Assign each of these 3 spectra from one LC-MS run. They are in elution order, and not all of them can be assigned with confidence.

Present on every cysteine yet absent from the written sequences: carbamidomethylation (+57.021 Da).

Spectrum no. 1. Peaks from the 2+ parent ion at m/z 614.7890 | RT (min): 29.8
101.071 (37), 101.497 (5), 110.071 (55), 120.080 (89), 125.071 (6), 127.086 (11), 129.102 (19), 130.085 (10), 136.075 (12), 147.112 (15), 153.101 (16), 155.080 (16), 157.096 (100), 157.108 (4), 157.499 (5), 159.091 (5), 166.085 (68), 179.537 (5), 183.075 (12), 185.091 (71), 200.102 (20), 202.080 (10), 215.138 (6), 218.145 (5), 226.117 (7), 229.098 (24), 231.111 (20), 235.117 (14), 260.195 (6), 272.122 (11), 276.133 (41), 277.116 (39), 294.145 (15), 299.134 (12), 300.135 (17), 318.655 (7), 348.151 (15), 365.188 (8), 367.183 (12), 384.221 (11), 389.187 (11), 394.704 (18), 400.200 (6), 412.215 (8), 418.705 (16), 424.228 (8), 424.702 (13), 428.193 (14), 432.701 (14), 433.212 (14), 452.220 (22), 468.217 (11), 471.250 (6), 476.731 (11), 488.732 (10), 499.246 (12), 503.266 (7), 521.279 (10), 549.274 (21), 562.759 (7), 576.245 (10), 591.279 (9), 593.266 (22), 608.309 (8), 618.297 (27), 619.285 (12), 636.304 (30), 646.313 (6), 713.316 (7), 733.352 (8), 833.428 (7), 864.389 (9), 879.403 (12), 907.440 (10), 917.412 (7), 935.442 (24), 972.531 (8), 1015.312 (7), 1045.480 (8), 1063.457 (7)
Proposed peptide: SPSNLHPMAQF (99%)
Precursor error: -5.9 ppm | Cleavages seen: 8 of 10 | From protein: Citrate synthase (DASC09_048470, A0AAV5QSZ0) | Position in protein: 162-172
Ion assignments: 157.096 a2 | 120.080 imm(F) | 185.091 b2 | 166.085 y1 | 110.071 imm(H) | 276.133 y2-H2O | 277.116 y2-NH3 | 101.071 imm(Q) | 636.304 b6 | 618.297 b6-H2O | 229.098 internal PM | 935.442 b9 | 452.220 internal SNLH | 593.266 y5 | 549.274 internal PSNLH | 200.102 internal AQ | 300.135 internal PMA | 294.145 y2 | 348.151 y3-NH3 | 235.117 internal HP | 428.193 internal PMAQ | 432.701 b8 2+ | 299.134 internal PSN | 367.183 b7 2+ | 619.285 b6-NH3 | 499.246 b5 | 272.122 b3 | 468.217 b9 2+ | 202.080 internal SN | 576.245 y5-NH3 | 907.440 a9 | 864.389 b8 | 365.188 y3 | 608.309 a6 | 733.352 b7 | 412.215 internal PSNL | 1045.480 b10-H2O | 562.759 y10-NH3 2+ | 917.412 b9-H2O | 318.655 b6 2+ | 713.316 y6-NH3 | 471.250 a5

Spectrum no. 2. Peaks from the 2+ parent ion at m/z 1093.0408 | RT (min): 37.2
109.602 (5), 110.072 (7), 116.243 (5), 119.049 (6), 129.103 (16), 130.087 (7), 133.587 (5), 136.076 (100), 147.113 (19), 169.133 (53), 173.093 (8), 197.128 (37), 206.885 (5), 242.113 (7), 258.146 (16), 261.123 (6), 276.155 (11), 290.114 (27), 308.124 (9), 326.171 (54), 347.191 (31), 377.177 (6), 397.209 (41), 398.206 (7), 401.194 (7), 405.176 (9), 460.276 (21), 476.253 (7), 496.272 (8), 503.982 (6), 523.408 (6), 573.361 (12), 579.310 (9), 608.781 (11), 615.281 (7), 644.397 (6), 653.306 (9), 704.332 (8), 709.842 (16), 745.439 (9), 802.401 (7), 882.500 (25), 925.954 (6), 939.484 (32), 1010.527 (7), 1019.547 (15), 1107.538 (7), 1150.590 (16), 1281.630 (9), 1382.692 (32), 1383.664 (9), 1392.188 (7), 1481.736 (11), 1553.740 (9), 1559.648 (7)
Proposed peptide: NYP(ox)IEAVTMMHHTALLAEK (99%)
Precursor error: -1.7 ppm | Cleavages seen: 13 of 18 | From protein: Pyruvate kinase (DASC09_000290, A0AAV5QDD5) | Position in protein: 344-362
Ion assignments: 136.076 imm(Y) | 1382.692 y12 | 347.191 y3 | 882.500 y8 | 460.276 y4 | 147.113 y1 | 129.103 y1-H2O | 258.146 y2-H2O | 1150.590 y10 | 1019.547 y9 | 573.361 y5 | 1481.736 y13 | 276.155 y2 | 745.439 y7 | 1281.630 y11 | 704.332 b6 | 173.093 internal TA | 130.087 y1-NH3 | 110.072 imm(H) | 615.281 b5-H2O | 644.397 y6

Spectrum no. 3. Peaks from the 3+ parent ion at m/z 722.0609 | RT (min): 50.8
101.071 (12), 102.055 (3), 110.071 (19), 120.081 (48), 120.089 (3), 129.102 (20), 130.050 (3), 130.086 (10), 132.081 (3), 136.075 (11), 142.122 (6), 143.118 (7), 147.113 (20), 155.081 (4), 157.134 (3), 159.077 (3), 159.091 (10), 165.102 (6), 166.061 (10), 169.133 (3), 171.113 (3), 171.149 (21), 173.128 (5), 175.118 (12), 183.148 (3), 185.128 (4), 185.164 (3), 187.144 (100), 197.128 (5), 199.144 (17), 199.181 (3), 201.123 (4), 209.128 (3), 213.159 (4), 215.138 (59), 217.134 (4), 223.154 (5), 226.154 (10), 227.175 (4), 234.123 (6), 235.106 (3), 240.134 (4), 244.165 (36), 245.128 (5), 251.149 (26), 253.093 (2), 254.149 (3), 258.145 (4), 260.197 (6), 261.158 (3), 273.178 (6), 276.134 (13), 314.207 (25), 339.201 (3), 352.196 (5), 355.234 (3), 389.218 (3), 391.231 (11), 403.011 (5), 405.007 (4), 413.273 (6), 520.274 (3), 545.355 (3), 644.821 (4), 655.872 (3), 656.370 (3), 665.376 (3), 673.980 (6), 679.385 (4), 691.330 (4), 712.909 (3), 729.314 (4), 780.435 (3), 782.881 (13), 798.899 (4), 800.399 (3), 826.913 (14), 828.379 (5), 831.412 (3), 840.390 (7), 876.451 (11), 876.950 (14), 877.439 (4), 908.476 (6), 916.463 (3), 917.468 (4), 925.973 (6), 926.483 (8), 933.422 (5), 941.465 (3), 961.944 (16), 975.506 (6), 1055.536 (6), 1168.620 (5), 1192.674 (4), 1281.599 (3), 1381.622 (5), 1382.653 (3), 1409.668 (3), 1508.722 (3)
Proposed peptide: none found

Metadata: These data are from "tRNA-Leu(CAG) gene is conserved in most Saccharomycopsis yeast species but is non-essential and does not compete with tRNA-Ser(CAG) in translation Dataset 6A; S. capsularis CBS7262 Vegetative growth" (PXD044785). Taxon: Saccharomycopsis capsularis. The study asks whether the conserved tRNA-Leu(CAG) gene in Saccharomycopsis yeasts causes CUG codons to be translated as leucine, particularly during sporulation. This dataset profiles the proteome of vegetatively grown S. capsularis CBS7262. One sample was analysed as a fractionated digest and as a whole cell lysate, to check CUG codon translation by mass spectrometry. Cells scraped from YPD agar; Preomics iST lysis, LysC/trypsin digestion, optional iST column fractionation; C18 nanoLC (60 min for fractions, 180 min for whole lysate) on Q Exactive, DDA top-12 HCD. Recorded for this sample: strain: CBS7262; material: cells; time: vegetative growth, 3 days; medium: YPD agar. Enzymatic digestion was performed using trypsin. MS2 spectra: HCD, acquired on Q Exactive.